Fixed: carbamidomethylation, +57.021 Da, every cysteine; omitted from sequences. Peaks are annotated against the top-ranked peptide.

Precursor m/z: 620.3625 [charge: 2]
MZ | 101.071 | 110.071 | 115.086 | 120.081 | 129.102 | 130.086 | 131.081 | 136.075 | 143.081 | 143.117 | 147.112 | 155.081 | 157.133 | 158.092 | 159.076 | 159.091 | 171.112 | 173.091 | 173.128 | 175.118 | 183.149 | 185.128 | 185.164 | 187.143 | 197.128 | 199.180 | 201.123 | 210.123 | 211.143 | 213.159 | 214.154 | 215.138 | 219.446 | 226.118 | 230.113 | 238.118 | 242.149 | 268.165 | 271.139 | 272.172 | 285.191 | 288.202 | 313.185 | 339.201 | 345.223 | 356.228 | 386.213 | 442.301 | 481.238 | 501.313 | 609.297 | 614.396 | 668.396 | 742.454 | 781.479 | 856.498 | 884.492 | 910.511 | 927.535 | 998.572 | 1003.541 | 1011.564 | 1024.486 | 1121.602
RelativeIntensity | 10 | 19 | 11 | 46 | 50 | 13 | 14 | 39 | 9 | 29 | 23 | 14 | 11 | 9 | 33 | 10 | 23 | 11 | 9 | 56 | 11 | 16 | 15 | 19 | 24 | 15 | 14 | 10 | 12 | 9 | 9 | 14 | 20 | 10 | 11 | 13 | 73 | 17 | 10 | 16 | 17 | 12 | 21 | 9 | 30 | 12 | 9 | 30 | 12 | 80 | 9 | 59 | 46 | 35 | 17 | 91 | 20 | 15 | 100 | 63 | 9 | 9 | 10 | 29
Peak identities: 175.118 = y1, 288.202 = y2, 345.223 = y3, 501.313 = y5, 614.396 = y6, 742.454 = y7, 856.498 = y8, 927.535 = y9, 998.572 = y10, 242.149 = b3, 313.185 = b4, 158.092 = y1-NH3, 910.511 = y9-NH3, 481.238 = b6-NH3, 609.297 = b7-NH3, 101.071 = a2, 214.154 = a3, 285.191 = a4, 115.086 = internal AA-CO, 143.081 = internal AA, 143.117 = internal GL-CO, 157.133 = internal LA-CO, 171.112 = internal GL, 185.128 = internal LA
Best hit: AGLAANQIGVGLR
Reliability: 99%
Also possible: n/a
Mods: none
Theoretical neutral mass: 1238.7095 Da
Share of listed intensity explained: 53%
Bond coverage: 9 of 12
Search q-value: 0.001
Order taken from the database: A1-L3, G9-V10

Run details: The peptides result from digestion with trypsin.